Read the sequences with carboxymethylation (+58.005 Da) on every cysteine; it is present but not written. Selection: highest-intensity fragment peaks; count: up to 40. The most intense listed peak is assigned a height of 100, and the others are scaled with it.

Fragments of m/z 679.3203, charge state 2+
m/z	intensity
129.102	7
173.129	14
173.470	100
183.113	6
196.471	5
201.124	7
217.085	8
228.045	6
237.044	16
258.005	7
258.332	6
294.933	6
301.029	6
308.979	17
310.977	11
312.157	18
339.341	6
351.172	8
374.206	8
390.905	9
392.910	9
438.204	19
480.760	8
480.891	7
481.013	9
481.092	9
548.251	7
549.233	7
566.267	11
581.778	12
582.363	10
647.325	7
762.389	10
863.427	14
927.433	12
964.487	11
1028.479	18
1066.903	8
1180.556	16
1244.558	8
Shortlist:
* ISETTM[Oxidation]LQSGM[Oxidation]K - 99%
Molecular formula: C54H96N14O22S2
Monoisotopic mass: 1356.6265 Da
Precursor mass error: -0.3 ppm
Intensity explained: 40%
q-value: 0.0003
Protein match: Afadin (AFDN, P55196)
Precursor neutral mass: 1356.626 Da
Labelled peaks: y(3) at 351.17, y(4) at 438.20, y(5) at 566.27, y(8) at 927.43, y(9) at 1028.48, y(11) at 1244.56, b(2) at 201.12, y(1)-H2O at 129.10, y(4)-CH4SO at 374.21, y(5)-H2O at 548.25, y(5)-NH3 at 549.23, y(7)-CH4SO at 762.39, y(9)-CH4SO at 964.49, y(11)-CH4SO at 1180.56, b(2)-H2O at 183.11, b(3)-H2O at 312.16, a(2) at 173.13, parent-CH4SO 2+ at 647.33

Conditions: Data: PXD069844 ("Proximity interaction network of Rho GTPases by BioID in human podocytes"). Source organism: Homo sapiens. Conditions of this sample: material: immortalized podocytes, streptavidin pulldown; treatment: BioID bait Rac1; genotype: wild type. The peptides come from proteins digested with trypsin. Data were collected on Orbitrap Fusion.